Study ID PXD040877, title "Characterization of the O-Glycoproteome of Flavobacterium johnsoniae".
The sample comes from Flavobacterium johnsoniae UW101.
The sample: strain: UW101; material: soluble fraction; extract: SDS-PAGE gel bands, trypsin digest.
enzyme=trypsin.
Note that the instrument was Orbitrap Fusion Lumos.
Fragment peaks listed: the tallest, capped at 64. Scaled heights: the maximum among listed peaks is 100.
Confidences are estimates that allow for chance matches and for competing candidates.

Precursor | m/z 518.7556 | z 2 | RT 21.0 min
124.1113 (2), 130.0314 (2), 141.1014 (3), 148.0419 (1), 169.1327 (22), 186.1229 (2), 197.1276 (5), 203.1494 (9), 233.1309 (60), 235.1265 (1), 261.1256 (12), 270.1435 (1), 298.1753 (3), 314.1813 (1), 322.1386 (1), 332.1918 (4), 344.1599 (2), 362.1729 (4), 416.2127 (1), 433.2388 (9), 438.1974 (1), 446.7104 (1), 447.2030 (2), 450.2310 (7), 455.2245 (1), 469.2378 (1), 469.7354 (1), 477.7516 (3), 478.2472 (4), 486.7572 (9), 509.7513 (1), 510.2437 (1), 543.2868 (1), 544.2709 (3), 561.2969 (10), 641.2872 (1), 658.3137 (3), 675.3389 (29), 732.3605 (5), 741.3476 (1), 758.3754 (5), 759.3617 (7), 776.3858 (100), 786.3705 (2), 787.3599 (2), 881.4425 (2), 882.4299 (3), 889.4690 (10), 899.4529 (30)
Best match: M[+15.9949]ITNQTER[+28.0313]
Probability: 90%
PTMs: oxidation on M1 and dimethylation on R8
Calculated mass: 1035.5019 Da
Share of listed intensity explained: 75%
Bonds covered: 7 of 7
Protein match: DNA-directed RNA polymerase subunit beta (rpoB, A5FIJ3)
Residues: 1-8
Organism: Flavobacterium johnsoniae
Peak assignments:
| m/z | ion |
|---|---|
| 186.12 | y1-NH3 |
| 197.13 | b2-CH4SO |
| 203.15 | y1 |
| 233.13 | a2 |
| 261.13 | b2 |
| 298.18 | b3-CH4SO |
| 314.18 | y2-H2O |
| 332.19 | y2 |
| 344.16 | b3-H2O |
| 362.17 | b3 |
| 416.21 | y3-NH3 |
| 433.24 | y3 |
| 486.76 | precursor-CH4SO²⁺ |
| 509.75 | precursor-H2O²⁺ |
| 510.24 | precursor-NH3²⁺ |
| 543.29 | y4-H2O |
| 544.27 | y4-NH3 |
| 561.30 | y4 |
| 658.31 | y5-NH3 |
| 675.34 | y5 |
| 758.38 | y6-H2O |
| 759.36 | y6-NH3 |
| 776.39 | y6 |
| 889.47 | y7 |